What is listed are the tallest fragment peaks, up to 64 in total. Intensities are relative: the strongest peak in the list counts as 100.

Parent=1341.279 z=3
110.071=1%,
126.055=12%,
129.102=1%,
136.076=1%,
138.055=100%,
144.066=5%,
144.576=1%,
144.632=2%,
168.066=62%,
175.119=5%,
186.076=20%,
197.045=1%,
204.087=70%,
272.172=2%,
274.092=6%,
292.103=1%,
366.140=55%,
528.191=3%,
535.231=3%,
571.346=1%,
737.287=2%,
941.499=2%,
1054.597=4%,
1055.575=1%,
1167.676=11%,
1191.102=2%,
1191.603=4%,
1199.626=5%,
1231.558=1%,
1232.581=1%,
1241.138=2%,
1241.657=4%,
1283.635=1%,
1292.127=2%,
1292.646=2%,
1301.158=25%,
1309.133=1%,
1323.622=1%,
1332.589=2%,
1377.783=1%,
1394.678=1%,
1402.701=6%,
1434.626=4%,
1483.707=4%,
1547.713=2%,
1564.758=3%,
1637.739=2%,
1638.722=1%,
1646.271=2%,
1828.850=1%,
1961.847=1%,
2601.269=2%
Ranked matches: {"KIESINQQLLPLGNISDNMDR carrying about 1623 Da of N-glycan of unsettled composition, taking the precursor as the M+1 isotope peak": "very likely"}
Precursor neutral mass: 4020.815 Da
Peaks accounted for:
110.071=1% = unknown,
126.055=12% = unknown,
129.102=1% = unknown,
136.076=1% = unknown,
138.055=100% = HexNAc fragment oxonium,
144.066=5% = HexNAc fragment oxonium,
144.576=1% = unknown,
144.632=2% = unknown,
168.066=62% = HexNAc-2H2O oxonium,
175.119=5% = y1,
186.076=20% = HexNAc-H2O oxonium,
197.045=1% = unknown,
204.087=70% = HexNAc oxonium,
272.172=2% = unknown,
274.092=6% = unknown,
292.103=1% = unknown,
366.140=55% = HexHexNAc oxonium,
528.191=3% = Hex2HexNAc oxonium,
535.231=3% = y4,
571.346=1% = b5,
737.287=2% = y6,
941.499=2% = b8,
1054.597=4% = b9,
1055.575=1% = unknown,
1167.676=11% = b10,
1191.102=2% = unknown,
1191.603=4% = unknown,
1199.626=5% = Y0^2,
1231.558=1% = y11,
1232.581=1% = unknown,
1241.138=2% = unknown,
1241.657=4% = unknown,
1283.635=1% = unknown,
1292.127=2% = unknown,
1292.646=2% = unknown,
1301.158=25% = Y1^2,
1309.133=1% = unknown,
1323.622=1% = unknown,
1332.589=2% = unknown,
1377.783=1% = unknown,
1394.678=1% = unknown,
1402.701=6% = Y2^2,
1434.626=4% = unknown,
1483.707=4% = Y3^2,
1547.713=2% = unknown,
1564.758=3% = Y4^2,
1637.739=2% = unknown,
1638.722=1% = unknown,
1646.271=2% = unknown,
1828.850=1% = unknown,
1961.847=1% = unknown,
2601.269=2% = unknown

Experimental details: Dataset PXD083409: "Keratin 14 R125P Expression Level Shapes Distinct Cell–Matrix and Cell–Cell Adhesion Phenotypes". Species of origin: Homo sapiens. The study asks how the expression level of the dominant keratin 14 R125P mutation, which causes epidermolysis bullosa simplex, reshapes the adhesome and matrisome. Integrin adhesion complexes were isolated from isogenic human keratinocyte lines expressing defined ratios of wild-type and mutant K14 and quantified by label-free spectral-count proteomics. Experimental condition: material: integrin adhesion complexes from keratinocytes; time: 72 h culture; extract: DTBP-crosslinked integrin adhesion complex isolation, in-gel trypsin digestion. Enzyme: trypsin. The peptides were measured on Q Exactive HF.